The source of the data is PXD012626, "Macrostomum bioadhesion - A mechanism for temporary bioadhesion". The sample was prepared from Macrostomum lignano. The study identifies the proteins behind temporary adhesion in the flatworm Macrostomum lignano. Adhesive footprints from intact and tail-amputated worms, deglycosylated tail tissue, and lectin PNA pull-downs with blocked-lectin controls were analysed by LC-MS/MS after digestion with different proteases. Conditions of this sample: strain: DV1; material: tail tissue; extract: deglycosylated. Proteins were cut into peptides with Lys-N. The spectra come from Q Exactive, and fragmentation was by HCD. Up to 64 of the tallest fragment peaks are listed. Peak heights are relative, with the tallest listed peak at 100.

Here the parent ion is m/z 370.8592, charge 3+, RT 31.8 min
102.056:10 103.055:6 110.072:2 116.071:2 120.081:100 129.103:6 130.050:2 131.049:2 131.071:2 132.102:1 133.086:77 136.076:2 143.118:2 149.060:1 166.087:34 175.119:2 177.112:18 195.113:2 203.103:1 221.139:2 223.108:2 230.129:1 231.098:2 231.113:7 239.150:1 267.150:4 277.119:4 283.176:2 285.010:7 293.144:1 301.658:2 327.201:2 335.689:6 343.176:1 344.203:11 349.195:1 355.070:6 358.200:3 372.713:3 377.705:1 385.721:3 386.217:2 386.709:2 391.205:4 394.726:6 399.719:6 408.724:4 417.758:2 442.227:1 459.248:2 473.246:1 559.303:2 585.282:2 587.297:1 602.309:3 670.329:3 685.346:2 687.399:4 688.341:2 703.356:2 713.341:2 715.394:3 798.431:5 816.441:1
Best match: KERMGLTEF - very high
Molecular formula: C48H79N13O15S
Backbone bonds with an ion: 4 of 8
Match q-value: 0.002
Observed mass: 1109.556 Da
Order taken from the database: K1-G5
Fragment matches:
102.056 10 imm(E)
103.055 6 ?
110.072 2 ?
116.071 2 ?
120.081 100 imm(F)
129.103 6 ?
130.050 2 ?
131.049 2 ?
131.071 2 ?
132.102 1 ?
133.086 77 ?
136.076 2 ?
143.118 2 ?
149.060 1 ?
166.087 34 y1
175.119 2 ?
177.112 18 ?
195.113 2 ?
203.103 1 internal TE-28
221.139 2 ?
223.108 2 ?
230.129 1 ?
231.098 2 internal TE
231.113 7 ?
239.150 1 ?
267.150 4 ?
277.119 4 y2-18
283.176 2 ?
285.010 7 ?
293.144 1 b5-17^2+
301.658 2 b5^2+
327.201 2 ?
335.689 6 ?
343.176 1 ?
344.203 11 ?
349.195 1 b6-18^2+
355.070 6 ?
358.200 3 b6^2+
372.713 3 ?
377.705 1 ?
385.721 3 ?
386.217 2 ?
386.709 2 ?
391.205 4 ?
394.726 6 ?
399.719 6 b7-18^2+
408.724 4 b7^2+
417.758 2 ?
442.227 1 ?
459.248 2 ?
473.246 1 b8^2+
559.303 2 ?
585.282 2 b5-17
587.297 1 ?
602.309 3 b5
670.329 3 ?
685.346 2 ?
687.399 4 a6
688.341 2 ?
703.356 2 ?
713.341 2 ?
715.394 3 b6
798.431 5 b7-18
816.441 1 b7